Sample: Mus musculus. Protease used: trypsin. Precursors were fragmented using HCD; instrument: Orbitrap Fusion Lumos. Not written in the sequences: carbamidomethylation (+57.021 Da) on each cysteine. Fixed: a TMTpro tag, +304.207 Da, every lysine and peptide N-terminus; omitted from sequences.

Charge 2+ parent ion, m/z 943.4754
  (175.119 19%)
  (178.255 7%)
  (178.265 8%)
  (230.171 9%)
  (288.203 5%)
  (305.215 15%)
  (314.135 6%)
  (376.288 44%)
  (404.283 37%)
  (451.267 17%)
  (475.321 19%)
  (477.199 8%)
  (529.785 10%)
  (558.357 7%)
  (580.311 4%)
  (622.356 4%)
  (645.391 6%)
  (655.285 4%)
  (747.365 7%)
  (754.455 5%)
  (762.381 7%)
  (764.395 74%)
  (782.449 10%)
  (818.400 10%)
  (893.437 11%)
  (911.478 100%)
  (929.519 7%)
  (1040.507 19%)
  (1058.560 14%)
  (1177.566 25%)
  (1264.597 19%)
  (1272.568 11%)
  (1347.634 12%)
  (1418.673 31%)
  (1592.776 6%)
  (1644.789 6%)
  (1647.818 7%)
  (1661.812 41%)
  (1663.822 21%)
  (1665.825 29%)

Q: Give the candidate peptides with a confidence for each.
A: {"VAM[Oxidation]SHFEPSEYIR": "high, 99%"}

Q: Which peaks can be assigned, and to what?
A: 175.119 (y1); 288.203 (y2); 305.215 (intact tag); 314.135 (int(EPS)); 376.288 (a1); 404.283 (b1); 451.267 (y3); 475.321 (b2); 477.199 (int(PSEY)); 558.357 (b3-CH4SO); 580.311 (y4); 622.356 (b3); 645.391 (b4-CH4SO); 747.365 (y6-NH3); 764.395 (y6); 782.449 (b5-CH4SO); 893.437 (y7); 911.478 (precursor-CH4SO++); 929.519 (b6-CH4SO); 1040.507 (y8); 1058.560 (b7-CH4SO); 1177.566 (y9); 1264.597 (y10); 1347.634 (y11-CH4SO); 1418.673 (y12-CH4SO)

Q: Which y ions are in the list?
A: y1, y2, y3, y4, y6, y7, y8, y9 and y10.

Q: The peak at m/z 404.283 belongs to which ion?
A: The ion b1 gives the peak at m/z 404.283; it corresponds to the first residue (V), charge 1+.

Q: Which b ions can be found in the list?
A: b1, b2 and b3.

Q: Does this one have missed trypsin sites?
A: No, none.